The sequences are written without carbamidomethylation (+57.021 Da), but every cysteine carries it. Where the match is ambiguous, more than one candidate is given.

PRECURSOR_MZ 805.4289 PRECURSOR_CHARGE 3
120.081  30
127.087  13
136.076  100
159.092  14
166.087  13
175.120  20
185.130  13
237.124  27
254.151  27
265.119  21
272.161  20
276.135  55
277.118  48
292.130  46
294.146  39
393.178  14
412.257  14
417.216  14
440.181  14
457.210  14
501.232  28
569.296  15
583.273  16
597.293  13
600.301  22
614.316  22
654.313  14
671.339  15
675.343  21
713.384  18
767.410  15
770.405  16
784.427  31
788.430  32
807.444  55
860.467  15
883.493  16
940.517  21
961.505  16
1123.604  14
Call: LPSGGSIVIDTTEALTAIDINSAR
Probability correct: 0.60
Close rivals: none in contention
Precursor neutral mass: 2413.265 Da
Ions assigned:
120.081  30 ?
127.087  13 ?
136.076  100 ?
159.092  14 ?
166.087  13 ?
175.120  20 y1+
185.130  13 ?
237.124  27 ?
254.151  27 ?
265.119  21 ?
272.161  20 ?
276.135  55 ?
277.118  48 ?
292.130  46 ?
294.146  39 ?
393.178  14 ?
412.257  14 ?
417.216  14 ?
440.181  14 ?
457.210  14 ?
501.232  28 ?
569.296  15 ?
583.273  16 ?
597.293  13 ?
600.301  22 ?
614.316  22 ?
654.313  14 ?
671.339  15 ?
675.343  21 y6+
713.384  18 ?
767.410  15 ?
770.405  16 y7-H2O+
784.427  31 ?
788.430  32 y7+
807.444  55 ?
860.467  15 ?
883.493  16 ?
940.517  21 ?
961.505  16 ?
1123.604  14 b12-H2O+

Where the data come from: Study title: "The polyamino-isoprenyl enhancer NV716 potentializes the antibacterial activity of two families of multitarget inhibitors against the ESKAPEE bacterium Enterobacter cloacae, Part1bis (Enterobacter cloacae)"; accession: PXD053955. The biological source of the sample is Enterobacter cloacae. The sample: strain: ATCC 23355; material: cell lysate; extract: streptavidin enrichment of click-labelled proteins. The protein sample was treated with trypsin for digestion. Which instrument? Q Exactive Plus. Where isotope peaks gave a fragment's charge, it was converted to its singly charged m/z.